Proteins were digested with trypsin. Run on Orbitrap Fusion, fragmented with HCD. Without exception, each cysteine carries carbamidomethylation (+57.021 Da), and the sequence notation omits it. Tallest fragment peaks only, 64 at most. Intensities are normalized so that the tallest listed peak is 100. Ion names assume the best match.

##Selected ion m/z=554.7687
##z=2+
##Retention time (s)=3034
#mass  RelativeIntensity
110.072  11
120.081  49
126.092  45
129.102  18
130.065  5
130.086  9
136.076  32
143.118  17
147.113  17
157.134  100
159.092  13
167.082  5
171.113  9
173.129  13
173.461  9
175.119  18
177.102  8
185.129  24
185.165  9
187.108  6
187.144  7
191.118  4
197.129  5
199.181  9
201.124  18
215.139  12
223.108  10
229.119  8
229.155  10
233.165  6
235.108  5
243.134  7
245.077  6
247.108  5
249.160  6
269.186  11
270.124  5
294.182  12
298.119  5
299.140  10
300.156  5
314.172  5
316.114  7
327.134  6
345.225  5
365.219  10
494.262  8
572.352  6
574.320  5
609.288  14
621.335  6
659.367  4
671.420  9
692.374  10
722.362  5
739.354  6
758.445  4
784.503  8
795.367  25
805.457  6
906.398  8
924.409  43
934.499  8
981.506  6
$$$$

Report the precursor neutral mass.
1107.523 Da, the result of (m/z minus 1.00728) times 2.

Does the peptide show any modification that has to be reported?
No, nothing to report.

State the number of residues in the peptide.
Its length is 9 residues.

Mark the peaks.
147.11 y_1 +K, 294.18 y_2 +F, 365.22 y_3 +A, 494.26 y_4 +E, 609.29 y_5 +D, 795.37 y_6 +W, 924.41 y_7 +E, 185.13 b_2 +AI, 314.17 b_3 +E, 129.10 y_1-H2O, 130.09 y_1-NH3, 906.40 y_7-H2O, 157.13 a_2, 215.14 int(IE-CO), 243.13 int(IE), 245.08 int(DE), 316.11 int(DEA), 120.08 immonium F, 159.09 immonium W

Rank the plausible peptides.
1. AIEWDEAFK (firm, 99%)

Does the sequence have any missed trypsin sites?
Zero.